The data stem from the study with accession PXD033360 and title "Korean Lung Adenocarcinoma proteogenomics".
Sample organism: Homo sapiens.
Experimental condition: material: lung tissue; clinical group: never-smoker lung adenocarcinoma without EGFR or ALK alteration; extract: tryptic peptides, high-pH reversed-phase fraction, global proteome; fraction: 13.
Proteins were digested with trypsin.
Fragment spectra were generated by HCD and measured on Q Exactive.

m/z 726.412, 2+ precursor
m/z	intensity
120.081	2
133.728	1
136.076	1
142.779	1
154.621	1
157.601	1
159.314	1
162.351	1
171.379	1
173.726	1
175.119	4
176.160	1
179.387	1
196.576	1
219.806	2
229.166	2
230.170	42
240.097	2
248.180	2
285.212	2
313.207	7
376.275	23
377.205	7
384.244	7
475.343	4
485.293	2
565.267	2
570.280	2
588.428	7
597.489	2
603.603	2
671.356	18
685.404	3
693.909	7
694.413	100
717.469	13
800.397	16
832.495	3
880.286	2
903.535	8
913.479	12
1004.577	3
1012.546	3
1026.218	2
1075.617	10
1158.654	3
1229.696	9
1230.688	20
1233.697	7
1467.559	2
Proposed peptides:
1. [TMT6plex]-M[Oxidation]ATADEIVK[TMT6plex]: 99%
Monoisotopic mass: 1450.8107 Da; Intensity explained: 73%; Bonds covered: 8 of 8; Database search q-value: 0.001; Protein's organism: Homo sapiens; Precursor neutral mass: 1450.809 Da; Order taken from the database: none
Fragment ions:
376.275	y1+
475.343	y2+
588.428	y3+
717.469	y4+
832.495	y5+
903.535	y6+
1004.577	y7+
1075.617	y8+
377.205	b1+
384.244	b2-CH4SO+
485.293	b3-CH4SO+
671.356	b5-CH4SO+
800.397	b6-CH4SO+
913.479	b7-CH4SO+
1012.546	b8-CH4SO+
694.413	prec-CH4SO++
230.170	whole tag